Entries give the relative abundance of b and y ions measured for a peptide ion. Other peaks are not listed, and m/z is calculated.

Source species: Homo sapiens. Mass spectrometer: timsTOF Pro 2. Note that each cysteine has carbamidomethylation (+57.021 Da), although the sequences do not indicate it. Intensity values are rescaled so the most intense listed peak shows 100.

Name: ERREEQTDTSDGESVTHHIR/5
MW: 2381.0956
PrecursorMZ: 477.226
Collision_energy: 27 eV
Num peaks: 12
288.203 100 y2
425.238 70 y7++
425.262 63 y3
442.252 68 b3
489.759 48 y8++
522.739 56 b8++
562.321 44 y4
573.263 78 b9++
575.784 75 y10++
663.369 61 y5
702.803 52 b12++
849.469 30 y7

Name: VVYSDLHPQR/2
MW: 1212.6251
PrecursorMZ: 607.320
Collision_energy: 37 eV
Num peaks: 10
400.230 47 y3
449.239 43 b4
537.289 51 y4
650.373 37 y5
677.350 16 b6
765.400 100 y6
814.409 45 b7
852.432 30 y7
1015.496 46 y8
1114.564 36 y9

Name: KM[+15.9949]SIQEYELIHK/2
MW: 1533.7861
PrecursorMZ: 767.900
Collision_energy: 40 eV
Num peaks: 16
276.138 100 b2
284.172 10 y2
397.256 70 y3
476.254 34 b4
510.340 54 y4
604.312 64 b5
733.355 95 b6
802.446 58 y6
931.488 37 y7
1025.461 49 b8
1059.547 54 y8
1138.545 52 b9
1172.631 72 y9
1251.629 63 b10
1259.663 76 y10
1406.698 46 y11

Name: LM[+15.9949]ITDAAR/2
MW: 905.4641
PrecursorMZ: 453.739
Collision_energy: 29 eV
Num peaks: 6
374.211 81 b3
432.220 61 y4
533.268 34 y5
646.352 100 y6
732.360 33 b7
793.387 36 y7

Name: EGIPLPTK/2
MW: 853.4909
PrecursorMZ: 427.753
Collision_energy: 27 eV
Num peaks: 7
248.160 69 y2
300.155 31 b3
345.213 85 y3
458.297 17 y4
555.350 100 y5
668.434 21 y6
725.456 24 y7

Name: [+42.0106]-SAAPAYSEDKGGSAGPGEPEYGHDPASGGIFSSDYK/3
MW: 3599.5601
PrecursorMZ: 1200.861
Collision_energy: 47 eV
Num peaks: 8
603.277 48 b6
690.309 68 b7
746.336 53 y6
1186.999 97 b24++
1228.584 87 y12
1343.611 100 y13
1665.229 57 y33++
1674.724 73 b18